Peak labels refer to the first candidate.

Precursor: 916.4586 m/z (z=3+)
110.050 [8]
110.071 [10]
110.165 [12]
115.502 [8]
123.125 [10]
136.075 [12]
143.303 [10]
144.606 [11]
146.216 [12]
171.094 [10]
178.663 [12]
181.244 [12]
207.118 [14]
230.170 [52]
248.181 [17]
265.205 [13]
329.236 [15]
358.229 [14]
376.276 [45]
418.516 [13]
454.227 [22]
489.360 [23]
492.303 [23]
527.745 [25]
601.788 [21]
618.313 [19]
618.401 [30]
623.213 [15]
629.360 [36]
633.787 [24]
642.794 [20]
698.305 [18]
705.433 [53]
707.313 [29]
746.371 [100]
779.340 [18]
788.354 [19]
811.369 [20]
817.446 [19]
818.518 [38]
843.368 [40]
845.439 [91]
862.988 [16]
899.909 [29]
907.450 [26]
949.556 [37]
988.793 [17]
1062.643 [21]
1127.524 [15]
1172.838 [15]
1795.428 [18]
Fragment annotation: {"y1 +K[TMT6plex]": 376.28, "y2 +L": 489.36, "y3 +E": 618.40, "y4 +S": 705.43, "y5 +L": 818.52, "y6 +M": 949.56, "y7 +L": 1062.64, "b1 +[TMT6plex]-V": 329.24, "b2 +Y": 492.30, "b3 +H": 629.36, "b5 +YD": 907.45, "b5(2+)": 454.23, "b6(2+) +M[Oxidation]": 527.75, "b8(2+) +ET": 642.79, "b9(2+) +E": 707.31, "b11(2+) +SG": 779.34, "b12(2+) +Q": 843.37, "b13(2+) +L": 899.91, "b8-18(2+)": 633.79, "b9-18(2+)": 698.31, "imm. H": 110.07, "imm. Y": 136.08, "tag ion": 230.17}
Sequence: [TMT6plex]-VYHYDM[Oxidation]ETESGQLMLSELK[TMT6plex] [near certain]
Theoretical neutral mass: 2746.3600 Da
Bond coverage: 15 of 18
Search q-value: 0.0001
Source protein: CN hydrolase domain-containing protein (VNN1, A0ABI7XBF9)
Location: 325-343
Species: Felis catus
Order taken from the database: Y4-D5, E7-T8, S10-G11

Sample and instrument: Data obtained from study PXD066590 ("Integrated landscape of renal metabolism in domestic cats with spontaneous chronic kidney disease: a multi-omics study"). Organism(s): Felis catus. Recorded for this sample: material: kidney medulla. Digest: trypsin. Acquisition instrument: Orbitrap Fusion Lumos.